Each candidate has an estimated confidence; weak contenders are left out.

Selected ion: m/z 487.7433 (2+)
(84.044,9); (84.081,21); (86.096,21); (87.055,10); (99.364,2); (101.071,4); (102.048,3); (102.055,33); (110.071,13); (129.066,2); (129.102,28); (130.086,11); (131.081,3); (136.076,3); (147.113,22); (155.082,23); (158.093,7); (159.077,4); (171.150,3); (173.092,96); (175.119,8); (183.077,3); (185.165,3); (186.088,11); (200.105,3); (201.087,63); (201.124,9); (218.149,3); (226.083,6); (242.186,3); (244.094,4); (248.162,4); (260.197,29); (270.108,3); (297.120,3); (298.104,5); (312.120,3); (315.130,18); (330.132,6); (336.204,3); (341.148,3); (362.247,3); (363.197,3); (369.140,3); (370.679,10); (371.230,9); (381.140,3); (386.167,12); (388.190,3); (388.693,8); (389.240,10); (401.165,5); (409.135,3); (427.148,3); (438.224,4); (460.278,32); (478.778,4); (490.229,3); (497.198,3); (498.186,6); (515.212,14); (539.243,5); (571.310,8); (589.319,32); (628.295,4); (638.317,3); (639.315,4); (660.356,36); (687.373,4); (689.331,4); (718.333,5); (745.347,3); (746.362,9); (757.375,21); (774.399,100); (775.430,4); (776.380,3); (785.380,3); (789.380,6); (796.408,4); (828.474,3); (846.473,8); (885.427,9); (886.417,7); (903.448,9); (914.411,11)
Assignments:
  147.113 y1 +K
  260.197 y2 +L
  389.240 y3 +E
  460.278 y4 +A
  589.319 y5 +E
  660.356 y6 +A
  774.399 y7 +N
  903.448 y8 +E
  201.087 b2 +AE
  315.130 b3 +N
  386.167 b4 +A
  515.212 b5 +E
  129.102 y1-H2O
  130.086 y1-NH3
  242.186 y2-H2O
  371.230 y3-H2O
  571.310 y5-H2O
  757.375 y7-NH3
  885.427 y8-H2O
  886.417 y8-NH3
  183.077 b2-H2O
  297.120 b3-H2O
  298.104 b3-NH3
  369.140 b4-NH3
  497.198 b5-H2O
  498.186 b5-NH3
  173.092 a2
  158.093 internal NA-CO
  186.088 internal NA
  226.083 internal EN-H2O
  244.094 internal EN
  312.120 internal EAE-H2O
  330.132 internal EAE
  401.165 internal AEAE
  84.044 E-H2O immonium
  84.081 K-NH3 immonium
  86.096 L/I immonium
  87.055 N immonium
  102.055 E immonium
Match: AENAEAELK, probability 99%
Modified residues: none | Chemical formula: C40H67N11O17 | Monoisotopic mass: 973.4716 Da | Precursor mass error: +0.4 ppm | Explained intensity: 76% | Bond coverage: 8 of 8 | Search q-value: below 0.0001 | From protein: Transmembrane protein (TGME49_313080, A0A125YIQ9) | Location: 97-105 | Measured neutral mass: 973.472 Da | Order not fixed by the main ion series: none

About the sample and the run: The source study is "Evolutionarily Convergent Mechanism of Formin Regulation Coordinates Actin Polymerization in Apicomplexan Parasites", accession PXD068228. The sample was obtained from Toxoplasma gondii ME49. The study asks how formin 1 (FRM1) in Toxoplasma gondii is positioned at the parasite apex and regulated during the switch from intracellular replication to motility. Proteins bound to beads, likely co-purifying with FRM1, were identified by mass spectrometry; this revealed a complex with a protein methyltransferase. The sample: strain: ME49; extract: in-gel tryptic digest. Peptides were produced with trypsin as the protease. Which instrument? Orbitrap Eclipse.